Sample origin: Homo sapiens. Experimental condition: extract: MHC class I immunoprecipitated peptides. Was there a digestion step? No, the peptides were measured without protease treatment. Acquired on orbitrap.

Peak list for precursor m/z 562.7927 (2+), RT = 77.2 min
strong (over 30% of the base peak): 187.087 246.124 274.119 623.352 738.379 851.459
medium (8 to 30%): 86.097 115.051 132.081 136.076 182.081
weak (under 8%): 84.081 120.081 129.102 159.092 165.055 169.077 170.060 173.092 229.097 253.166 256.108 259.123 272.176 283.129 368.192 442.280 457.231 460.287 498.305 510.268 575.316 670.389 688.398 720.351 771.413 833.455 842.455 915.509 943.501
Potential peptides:
1) SWIDLRATY: confident
Modified residues: none
Elemental formula: C52H77N13O15
Mass error: +4.1 ppm
Cleavages seen: 7 of 8
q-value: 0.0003
From protein: ERI1 exoribonuclease 2 (ERI2, A8K979)
Position in protein: 178-186
Observed mass: 1123.571 Da
Fragment matches: 851.459 = y7; 246.124 = a2; 623.352 = y5; 274.119 = b2; 738.379 = y6; 86.097 = imm(L/I); 182.081 = y1; 136.076 = imm(Y); 510.268 = y4; 159.092 = imm(W); 771.413 = b6; 498.305 = internal IDLR; 943.501 = b8; 915.509 = a8; 442.280 = internal LRAT; 173.092 = internal AT; 842.455 = b7; 283.129 = y2; 256.108 = b2-H2O; 833.455 = y7-H2O